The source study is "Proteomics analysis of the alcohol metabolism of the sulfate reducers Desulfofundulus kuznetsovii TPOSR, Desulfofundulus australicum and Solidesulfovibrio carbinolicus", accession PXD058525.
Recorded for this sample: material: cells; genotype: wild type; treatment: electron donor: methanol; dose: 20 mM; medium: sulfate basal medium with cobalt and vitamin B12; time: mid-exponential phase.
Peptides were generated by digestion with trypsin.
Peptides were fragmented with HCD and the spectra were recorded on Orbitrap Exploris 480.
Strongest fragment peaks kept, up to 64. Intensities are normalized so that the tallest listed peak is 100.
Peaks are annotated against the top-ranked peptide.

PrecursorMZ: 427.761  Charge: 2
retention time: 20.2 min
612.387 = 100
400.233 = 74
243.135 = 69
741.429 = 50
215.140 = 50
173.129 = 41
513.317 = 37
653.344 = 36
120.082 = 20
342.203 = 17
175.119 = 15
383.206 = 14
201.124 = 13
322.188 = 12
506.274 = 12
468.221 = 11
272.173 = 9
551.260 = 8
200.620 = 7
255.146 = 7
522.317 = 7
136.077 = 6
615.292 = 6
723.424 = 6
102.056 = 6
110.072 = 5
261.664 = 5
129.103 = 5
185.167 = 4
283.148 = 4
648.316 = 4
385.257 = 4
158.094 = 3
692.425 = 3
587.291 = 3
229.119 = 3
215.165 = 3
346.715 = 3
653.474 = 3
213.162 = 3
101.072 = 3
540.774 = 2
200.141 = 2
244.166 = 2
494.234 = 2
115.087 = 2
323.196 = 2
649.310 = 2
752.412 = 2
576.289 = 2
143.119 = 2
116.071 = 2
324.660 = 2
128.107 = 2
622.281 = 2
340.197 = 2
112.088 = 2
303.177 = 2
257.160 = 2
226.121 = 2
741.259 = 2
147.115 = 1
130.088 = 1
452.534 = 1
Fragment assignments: 175.119 y1, 303.177 y3, 400.233 y4, 200.620 y4 2+, 513.317 y5, 257.160 y5 2+, 612.387 y6, 741.429 y7, 243.135 b2, 342.203 b3, 158.094 y1-NH3, 383.206 y4-NH3, 723.424 y7-H2O, 215.140 a2, 185.167 internal VL-CO, 201.124 internal EV-CO, 213.162 internal VL, 226.121 internal PGA, 229.119 internal EV, 102.056 immonium E, 112.088 immonium R-NH3
Top hit: IEVLPGAR
ID confidence: secure, 99%
Mods: none | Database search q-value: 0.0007 | Order not shown by the fragments: G6-A7